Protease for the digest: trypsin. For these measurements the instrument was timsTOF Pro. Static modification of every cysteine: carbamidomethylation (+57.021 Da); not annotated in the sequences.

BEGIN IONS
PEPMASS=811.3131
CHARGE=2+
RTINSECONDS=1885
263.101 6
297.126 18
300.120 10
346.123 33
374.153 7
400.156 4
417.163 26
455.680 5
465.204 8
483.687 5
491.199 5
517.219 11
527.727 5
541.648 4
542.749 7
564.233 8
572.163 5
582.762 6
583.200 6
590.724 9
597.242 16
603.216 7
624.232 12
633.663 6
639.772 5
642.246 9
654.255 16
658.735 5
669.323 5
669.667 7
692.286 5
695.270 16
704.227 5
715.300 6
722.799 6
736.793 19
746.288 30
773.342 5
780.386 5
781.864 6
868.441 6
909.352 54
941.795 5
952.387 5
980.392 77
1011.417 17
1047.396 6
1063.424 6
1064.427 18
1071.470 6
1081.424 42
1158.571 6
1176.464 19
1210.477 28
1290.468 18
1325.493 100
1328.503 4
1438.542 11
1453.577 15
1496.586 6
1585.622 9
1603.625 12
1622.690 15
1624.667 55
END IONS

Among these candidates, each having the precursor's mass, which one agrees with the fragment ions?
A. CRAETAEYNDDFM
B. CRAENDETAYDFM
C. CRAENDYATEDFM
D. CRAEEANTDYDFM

C = CRAENDYATEDFM.

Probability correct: 99%
Matched peaks: b11 at 1325.493; b8 at 980.392; b7 at 909.352; b9 at 1081.424; TED internal at 346.123; b6 at 746.288; b10 at 1210.477; ATED internal at 417.163; b12++ at 736.793; b9-NH3 at 1064.427; y2 at 297.126; b11-H2O++ at 654.255; y6-H2O at 695.270; y5-H2O at 624.232; b4 at 517.219; y5 at 642.246; b9-H2O at 1063.424; DF internal at 263.101; y12-NH3++ at 722.799